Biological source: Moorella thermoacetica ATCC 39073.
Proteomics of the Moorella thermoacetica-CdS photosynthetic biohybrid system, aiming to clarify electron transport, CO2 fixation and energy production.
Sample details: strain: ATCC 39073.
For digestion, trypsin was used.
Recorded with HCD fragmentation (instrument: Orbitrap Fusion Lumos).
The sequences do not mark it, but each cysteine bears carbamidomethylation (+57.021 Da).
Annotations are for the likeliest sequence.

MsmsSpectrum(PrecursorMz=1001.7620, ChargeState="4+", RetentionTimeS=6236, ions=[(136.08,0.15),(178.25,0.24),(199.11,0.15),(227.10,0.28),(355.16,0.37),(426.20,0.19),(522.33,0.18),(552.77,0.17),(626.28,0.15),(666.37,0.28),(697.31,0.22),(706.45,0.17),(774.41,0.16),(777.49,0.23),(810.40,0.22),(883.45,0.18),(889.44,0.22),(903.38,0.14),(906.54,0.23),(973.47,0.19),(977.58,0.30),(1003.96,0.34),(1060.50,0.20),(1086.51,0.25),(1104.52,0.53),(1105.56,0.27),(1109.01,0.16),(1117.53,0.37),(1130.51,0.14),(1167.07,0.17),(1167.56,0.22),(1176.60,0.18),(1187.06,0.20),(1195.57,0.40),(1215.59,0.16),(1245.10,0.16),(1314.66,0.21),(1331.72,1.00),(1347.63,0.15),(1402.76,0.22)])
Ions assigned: 522.33 [y4], 706.45 [y6 +AL], 777.49 [y7 +A], 906.54 [y8 +E], 977.58 [y9 +A], 1331.72 [y12 +PEQ], 666.37 [y12 2+], 1402.76 [y13 +A], 774.41 [b6], 889.44 [b7 +N(deam)], 1104.52 [b9 +SQ], 552.77 [b9 2+], 1314.66 [b11 +PL], 1003.96 [b17 2+], 1060.50 [b18 2+ +L], 1117.53 [b19 2+ +N], 1167.07 [b20 2+ +V], 1195.57 [b21 2+ +G], 1245.10 [b22 2+ +V], 1086.51 [b9-H2O], 1109.01 [b19-NH3 2+], 1187.06 [b21-NH3 2+], 199.11 [internal PE-CO], 227.10 [internal PE], 355.16 [internal PEQ], 426.20 [internal APEQ], 626.28 [internal PEQAEA], 136.08 [imm Y]
Putative peptide: LVHTHWN(deam)SQPLGNYDQDLNVGVIAPEQAEAALYVLK (probable, 85%)
Intensity explained: 76% | Bond coverage: 17 of 35 | Source protein: Xylose isomerase (Moth_2026, Q2RGW7) | Residues: 263-298 | Organism: Moorella thermoacetica